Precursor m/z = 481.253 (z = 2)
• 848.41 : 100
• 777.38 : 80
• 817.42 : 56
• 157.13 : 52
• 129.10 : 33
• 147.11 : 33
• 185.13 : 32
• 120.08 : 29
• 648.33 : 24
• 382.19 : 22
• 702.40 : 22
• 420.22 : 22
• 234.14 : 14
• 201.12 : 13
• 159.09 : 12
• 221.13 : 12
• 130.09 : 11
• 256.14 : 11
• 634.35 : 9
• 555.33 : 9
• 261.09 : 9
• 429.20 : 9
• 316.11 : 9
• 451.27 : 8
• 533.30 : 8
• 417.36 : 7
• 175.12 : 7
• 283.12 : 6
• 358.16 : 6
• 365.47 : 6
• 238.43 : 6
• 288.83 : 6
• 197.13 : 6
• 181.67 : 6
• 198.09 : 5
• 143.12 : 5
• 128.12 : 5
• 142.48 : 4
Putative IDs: {"LAEDLWSK": 0.99}
Modified residues: none
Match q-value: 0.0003
Species: Trichoplusia ni
Residues the ladder does not order: none
Fragment assignments: {"129.10": "y(1)-H2O", "130.09": "y(1)-NH3", "147.11": "y(1)", "157.13": "a(2)", "159.09": "imm(W)", "185.13": "b(2)", "234.14": "y(2)", "316.11": "internal AED", "358.16": "internal EDL", "420.22": "y(3)", "429.20": "b(4)", "648.33": "y(5)", "777.38": "y(6)", "848.41": "y(7)"}

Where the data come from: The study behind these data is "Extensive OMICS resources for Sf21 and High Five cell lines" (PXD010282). Species listed for the study: Spodoptera frugiperda and Trichoplusia ni. The sample: strain: High Five; material: cells; extract: tryptic peptides, high pH reversed-phase prefractionated; method: MaxQuant Andromeda peak list, HCD FTMS. The digest was prepared with trypsin. Fragment peaks have been charge-reduced to 1+ wherever their charge could be determined.